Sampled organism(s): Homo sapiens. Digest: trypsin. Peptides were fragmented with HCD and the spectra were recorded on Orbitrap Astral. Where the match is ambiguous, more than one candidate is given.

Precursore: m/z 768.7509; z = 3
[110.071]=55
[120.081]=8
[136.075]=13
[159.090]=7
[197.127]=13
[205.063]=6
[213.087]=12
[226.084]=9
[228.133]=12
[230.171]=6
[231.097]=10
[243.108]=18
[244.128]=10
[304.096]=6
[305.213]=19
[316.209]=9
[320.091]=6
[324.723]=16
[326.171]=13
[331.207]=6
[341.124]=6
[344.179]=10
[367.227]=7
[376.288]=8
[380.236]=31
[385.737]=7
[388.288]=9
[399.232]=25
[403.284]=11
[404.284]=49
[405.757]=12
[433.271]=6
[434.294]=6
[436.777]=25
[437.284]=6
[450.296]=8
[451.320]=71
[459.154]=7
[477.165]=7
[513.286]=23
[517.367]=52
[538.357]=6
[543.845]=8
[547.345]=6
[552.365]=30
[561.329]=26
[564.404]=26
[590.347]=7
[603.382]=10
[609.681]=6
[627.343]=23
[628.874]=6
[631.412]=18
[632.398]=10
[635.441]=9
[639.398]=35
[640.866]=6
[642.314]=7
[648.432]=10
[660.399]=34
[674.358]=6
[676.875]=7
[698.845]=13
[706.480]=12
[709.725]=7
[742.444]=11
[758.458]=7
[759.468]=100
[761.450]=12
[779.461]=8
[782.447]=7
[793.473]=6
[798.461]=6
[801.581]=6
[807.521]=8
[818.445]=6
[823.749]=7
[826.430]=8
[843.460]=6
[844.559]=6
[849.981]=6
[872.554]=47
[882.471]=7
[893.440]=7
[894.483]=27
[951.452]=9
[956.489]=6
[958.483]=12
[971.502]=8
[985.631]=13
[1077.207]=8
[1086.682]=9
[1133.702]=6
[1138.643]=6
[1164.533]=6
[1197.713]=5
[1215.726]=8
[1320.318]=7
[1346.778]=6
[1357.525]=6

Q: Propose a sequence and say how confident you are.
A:
* (tmtpro)-VINQILTEMDGM(ox)STK(tmtpro) [99%]

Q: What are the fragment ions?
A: 451.320 (y1), 552.365 (y2), 639.398 (y3), 843.460 (y5), 958.483 (y6), 404.284 (b1), 517.367 (b2), 631.412 (b3), 759.468 (b4), 872.554 (b5), 985.631 (b6), 1086.682 (b7), 1215.726 (b8), 1346.778 (b9), 434.294 (y1-NH3), 779.461 (y5-CH4SO), 826.430 (y5-NH3), 894.483 (y6-CH4SO), 742.444 (b4-NH3), 1197.713 (b8-H2O), 376.288 (a1), 844.559 (a5), 304.096 (internal MDG), 320.091 (internal DGM(ox)), 326.171 (internal LTE-H2O), 344.179 (internal LTE), 477.165 (internal TEMD), 305.213 (tag ion)